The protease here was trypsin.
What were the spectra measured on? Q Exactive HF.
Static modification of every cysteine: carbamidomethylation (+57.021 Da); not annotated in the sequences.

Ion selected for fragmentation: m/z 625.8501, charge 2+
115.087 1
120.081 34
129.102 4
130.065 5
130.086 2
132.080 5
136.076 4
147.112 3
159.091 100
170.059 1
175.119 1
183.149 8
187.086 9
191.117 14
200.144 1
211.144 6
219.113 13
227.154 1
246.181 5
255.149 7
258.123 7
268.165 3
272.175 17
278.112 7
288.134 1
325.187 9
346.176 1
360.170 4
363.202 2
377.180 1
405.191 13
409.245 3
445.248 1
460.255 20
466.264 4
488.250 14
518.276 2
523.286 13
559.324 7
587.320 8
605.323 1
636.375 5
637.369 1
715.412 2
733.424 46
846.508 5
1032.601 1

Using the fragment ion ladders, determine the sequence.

With m/z 625.8501 and charge 2+, the precursor has a neutral mass of 1249.686 Da.

In the y series, reading runs from the C-terminus and begins at water plus a proton (19.018):
y1 147.112: +128.094 = K
y2 246.181: +99.069 = V
y3 409.245: +163.064 = Y
y4 466.264: +57.019 = G
y5 523.286: +57.022 = G
y6 636.375: +113.089 = L/I
y7 733.424: +97.049 = P
y8 846.508: +113.084 = L/I
Beyond the last y ion, up to the whole peptide (MH+): 404.18 = a gap, not read here

b series, read from the N-terminus, beginning at a proton (1.007):
b2 219.113: +218.106 = a gap, perhaps A + F
b3 405.191: +186.078 = W
b4 518.276: +113.085 = L/I

Result: <gap 218.106>WLPLGGYVK, incomplete where a mass is shown. L = Leu or Ile.

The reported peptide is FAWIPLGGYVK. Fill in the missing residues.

218.106 Da is FA, whose residues add up to 218.106.
Its calculated mass is 1249.686 Da, and the precursor gives 1249.686.

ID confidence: secure, 99%
Assigned peaks: 147.11 -> y1; 246.18 -> y2; 409.25 -> y3; 466.26 -> y4; 523.29 -> y5; 636.38 -> y6; 733.42 -> y7; 846.51 -> y8; 219.11 -> b2; 405.19 -> b3; 518.28 -> b4; 129.10 -> y1-18; 130.09 -> y1-17; 191.12 -> a2; 183.15 -> internal IP-28; 211.14 -> internal IP; 258.12 -> internal AW; 268.17 -> internal PLG; 278.11 -> internal GGY; 325.19 -> internal PLGG; 377.18 -> internal GGYV; 488.25 -> internal PLGGY; 587.32 -> internal PLGGYV; 120.08 -> Imm-F; 136.08 -> Imm-Y; 159.09 -> Imm-W